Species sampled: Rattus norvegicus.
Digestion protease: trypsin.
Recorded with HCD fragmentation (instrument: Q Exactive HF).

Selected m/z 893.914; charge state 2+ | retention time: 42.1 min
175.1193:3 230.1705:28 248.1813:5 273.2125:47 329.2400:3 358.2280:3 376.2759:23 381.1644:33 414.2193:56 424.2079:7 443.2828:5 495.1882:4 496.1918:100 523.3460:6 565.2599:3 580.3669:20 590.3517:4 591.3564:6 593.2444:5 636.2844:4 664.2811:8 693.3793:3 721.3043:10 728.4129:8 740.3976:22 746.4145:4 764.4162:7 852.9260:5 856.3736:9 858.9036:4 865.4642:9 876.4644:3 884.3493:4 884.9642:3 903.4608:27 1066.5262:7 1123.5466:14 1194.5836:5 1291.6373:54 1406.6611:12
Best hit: (tmt)-C(triox)DPAGYYC(cam)GFK(tmt), probability 0.90
Mods: a TMT 6/10/11-plex tag on the N-terminus, trioxidation on C1, carbamidomethylation on C8 and a TMT 6/10/11-plex tag on K11
Theoretical neutral mass: 1785.8108 Da
Intensity explained: 65%
From protein: Proteasome subunit alpha type-6 (Psma6, P60901)
Location: 154-164
Organism: Rattus norvegicus
Marked peaks:
* 376.2759 = y1
* 523.3460 = y2
* 580.3669 = y3
* 740.3976 = y4
* 903.4608 = y5
* 1066.5262 = y6
* 1123.5466 = y7
* 1194.5836 = y8
* 1291.6373 = y9
* 1406.6611 = y10
* 381.1644 = b1
* 496.1918 = b2
* 593.2444 = b3
* 664.2811 = b4
* 721.3043 = b5
* 636.2844 = a4
* 230.1705 = whole tag